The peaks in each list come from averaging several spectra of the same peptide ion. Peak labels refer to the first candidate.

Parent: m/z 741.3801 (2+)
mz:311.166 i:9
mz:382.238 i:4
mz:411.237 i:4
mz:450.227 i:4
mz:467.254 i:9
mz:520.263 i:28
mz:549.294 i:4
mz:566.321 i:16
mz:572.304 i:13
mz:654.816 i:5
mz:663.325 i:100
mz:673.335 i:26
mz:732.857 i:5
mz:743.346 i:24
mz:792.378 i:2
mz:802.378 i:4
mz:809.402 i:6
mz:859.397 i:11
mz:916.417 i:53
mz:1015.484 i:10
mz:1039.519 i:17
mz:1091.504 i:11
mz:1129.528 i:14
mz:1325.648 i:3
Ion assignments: {"y6": 673.34, "y7 +E": 802.38, "y8 +G": 859.40, "y9 +G": 916.42, "y10 +V": 1015.48, "y11 +N": 1129.53, "y13 +PV": 1325.65, "y13++": 663.33, "b5": 467.25, "b6 +V": 566.32, "b9 +GGE": 809.40, "y13-NH3++": 654.82, "b5-NH3": 450.23, "b6-NH3": 549.29, "b9-NH3": 792.38, "precursor-NH3++": 732.86, "internal PVN": 311.17}
Sequence: GVPVNVGGEPGC(+57.02)AIR [secure, 99%]
Formula: C62H104N20O20S
Backbone bonds with an ion: 7 of 14

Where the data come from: Sample origin: Zea mays. The fragmentation method was CID.